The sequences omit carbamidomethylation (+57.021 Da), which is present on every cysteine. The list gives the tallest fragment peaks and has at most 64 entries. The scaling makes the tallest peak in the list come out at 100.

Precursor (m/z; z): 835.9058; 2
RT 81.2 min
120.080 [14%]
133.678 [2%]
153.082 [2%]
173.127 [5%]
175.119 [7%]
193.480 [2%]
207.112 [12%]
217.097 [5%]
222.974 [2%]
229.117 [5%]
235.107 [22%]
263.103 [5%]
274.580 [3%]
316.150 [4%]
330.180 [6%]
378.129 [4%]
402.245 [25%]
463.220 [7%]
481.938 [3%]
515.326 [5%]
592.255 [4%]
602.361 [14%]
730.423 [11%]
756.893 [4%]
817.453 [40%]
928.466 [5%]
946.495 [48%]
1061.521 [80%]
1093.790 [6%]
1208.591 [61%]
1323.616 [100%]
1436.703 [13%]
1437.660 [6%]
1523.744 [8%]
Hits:
1. FSIDFDESQSIGK[Acetyl]R	probable
Modified residues: acetylation on K13; Error: +1.4 ppm; Intensity explained: 92%; Bonds covered: 12 of 13; Protein: Glycine--tRNA ligase (glyQS, P67034); Protein's organism: Staphylococcus aureus; Residues whose order the peaks leave open: G12-K13
Peak identities:
1323.616 → y11
1061.521 → y9
1208.591 → y10
946.495 → y8
817.453 → y7
402.245 → y3
235.107 → b2
120.080 → F immonium
602.361 → y5
1436.703 → y12
207.112 → a2
730.423 → y6
1523.744 → y13
463.220 → b4
175.119 → y1
330.180 → b3-H2O
263.103 → internal-DF
217.097 → b2-H2O
515.326 → y4
229.117 → internal-ID
316.150 → internal-SID
378.129 → internal-DFD

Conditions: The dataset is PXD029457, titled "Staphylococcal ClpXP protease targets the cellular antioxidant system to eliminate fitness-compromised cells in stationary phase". Origin (species): Staphylococcus aureus. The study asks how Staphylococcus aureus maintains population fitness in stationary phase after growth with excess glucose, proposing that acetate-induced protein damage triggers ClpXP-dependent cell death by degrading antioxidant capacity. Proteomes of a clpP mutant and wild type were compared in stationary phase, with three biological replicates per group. Peptides were produced with trypsin as the protease. Spectrometer: Orbitrap Fusion Lumos.